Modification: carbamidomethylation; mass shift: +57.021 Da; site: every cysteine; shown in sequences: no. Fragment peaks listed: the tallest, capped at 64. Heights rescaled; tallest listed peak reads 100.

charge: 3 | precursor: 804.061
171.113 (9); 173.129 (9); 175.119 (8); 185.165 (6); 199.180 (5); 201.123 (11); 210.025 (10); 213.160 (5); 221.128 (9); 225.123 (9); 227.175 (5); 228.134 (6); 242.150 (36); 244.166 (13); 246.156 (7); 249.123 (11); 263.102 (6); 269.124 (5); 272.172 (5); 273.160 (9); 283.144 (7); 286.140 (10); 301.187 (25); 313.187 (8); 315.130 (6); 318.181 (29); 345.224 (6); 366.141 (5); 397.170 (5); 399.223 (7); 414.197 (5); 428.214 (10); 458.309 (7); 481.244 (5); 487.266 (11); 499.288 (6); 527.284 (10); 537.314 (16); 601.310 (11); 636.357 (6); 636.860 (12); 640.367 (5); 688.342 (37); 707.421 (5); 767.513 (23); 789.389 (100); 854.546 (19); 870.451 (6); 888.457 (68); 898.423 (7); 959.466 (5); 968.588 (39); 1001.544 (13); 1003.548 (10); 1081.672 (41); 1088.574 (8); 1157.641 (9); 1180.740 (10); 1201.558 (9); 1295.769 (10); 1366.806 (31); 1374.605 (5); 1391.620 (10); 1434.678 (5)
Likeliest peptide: GLFYGGPGNLSDGSSLVTSNWGPK
P(correct): 99%
Modified residues: none
Chemical formula: C108H160N28O35
Share of listed intensity explained: 46%
Stretches of unproven order: G1-L2, G5-L10, S11-S14, P23-K24
Peak identities: 171.113: b2, 173.129: int LS-CO, 185.165: int LV-CO, 201.123: int LS, 213.160: int LV, 228.134: int NL, 244.166: y2, 269.124: int PGN, 301.187: y3, 318.181: b3, 481.244: b4, 487.266: y4, 601.310: y5, 688.342: y6, 789.389: y7, 870.451: y8-H2O, 888.457: y8, 959.466: b10-NH3, 1001.544: y9, 1088.574: y10, 1391.620: b15-H2O, 1434.678: y14
Probable co-eluting peptide: LQADVLNSPLVIVAR [z=2] - 175.119: y1, 242.150: b2, 246.156: y2, 313.187: b3, 345.224: y3, 428.214: b4, 458.309: y4, 527.284: b5, 640.367: b6, 767.513: y7, 854.546: y8, 968.588: y9, 1081.672: y10, 1180.740: y11, 1295.769: y12, 1366.806: y13

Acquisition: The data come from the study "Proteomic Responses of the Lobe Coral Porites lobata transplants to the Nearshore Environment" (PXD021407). The sample under study is from Porites lobata. Recorded for this sample: material: coral fragment; extract: host S9 post-mitochondrial protein fraction, tryptic digest. Proteins were proteolysed with trypsin. Mass spectrometer: Q Exactive. Fragmentation method: HCD.